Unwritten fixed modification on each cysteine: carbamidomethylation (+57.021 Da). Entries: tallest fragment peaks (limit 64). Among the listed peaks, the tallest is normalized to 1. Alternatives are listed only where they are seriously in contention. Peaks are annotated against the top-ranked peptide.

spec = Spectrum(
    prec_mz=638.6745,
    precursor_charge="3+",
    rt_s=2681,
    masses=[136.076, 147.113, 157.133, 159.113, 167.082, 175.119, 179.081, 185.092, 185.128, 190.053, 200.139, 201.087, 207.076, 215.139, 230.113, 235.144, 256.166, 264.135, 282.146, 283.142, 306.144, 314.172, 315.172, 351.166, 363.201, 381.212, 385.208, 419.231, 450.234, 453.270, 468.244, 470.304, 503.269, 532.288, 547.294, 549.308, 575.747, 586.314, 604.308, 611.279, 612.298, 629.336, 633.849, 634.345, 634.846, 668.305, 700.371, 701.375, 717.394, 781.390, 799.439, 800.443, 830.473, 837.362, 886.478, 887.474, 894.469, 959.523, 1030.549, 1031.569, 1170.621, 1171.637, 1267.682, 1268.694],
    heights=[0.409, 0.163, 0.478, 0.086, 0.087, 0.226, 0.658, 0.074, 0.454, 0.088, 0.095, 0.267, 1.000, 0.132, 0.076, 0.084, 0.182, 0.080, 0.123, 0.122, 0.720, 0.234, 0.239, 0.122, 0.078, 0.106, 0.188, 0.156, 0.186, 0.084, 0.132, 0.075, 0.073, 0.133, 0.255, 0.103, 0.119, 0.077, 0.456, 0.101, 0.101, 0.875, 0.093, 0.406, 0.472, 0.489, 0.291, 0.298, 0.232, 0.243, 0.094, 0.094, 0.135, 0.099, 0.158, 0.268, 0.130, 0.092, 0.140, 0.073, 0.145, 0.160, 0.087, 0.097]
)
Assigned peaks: 207.08 = b1; 629.34 = y6; 306.14 = b2; 179.08 = a1; 136.08 = immonium Y; 700.37 = y7; 315.17 = y6^2; 175.12 = y1; 886.48 = y9; 419.23 = b3; 532.29 = y5; 468.24 = int. PPSVS; 282.15 = int. PPS; 283.14 = int. PGQ; 381.21 = int. PPSV; 612.30 = y6-NH3; 1268.69 = b12-H2O 13C; 800.44 = y8 13C; 799.44 = y8; 633.85 = y13^2; 1267.68 = b12-H2O; 264.14 = int. PPS-H2O
Suggested sequence: [Carbamyl]-YVLTQPPSVSVAPGQTAR
Confidence: 0.99
Next best: n/a
Molecular formula: C84H136N24O27
Explained intensity: 43%
Bond coverage: 10 of 17
Protein: Immunoglobulin lambda variable 3-21 (IGLV3-21, P80748)
Position in protein: 21-38

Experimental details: Organism of origin: Homo sapiens. Conditions of this sample: material: lung tissue; clinical group: lung squamous cell carcinoma tumor; method: label-free LC-MS/MS, Q Exactive, basic reversed-phase fractionation; fraction: bRPLC fraction 12. The fragments were produced by HCD.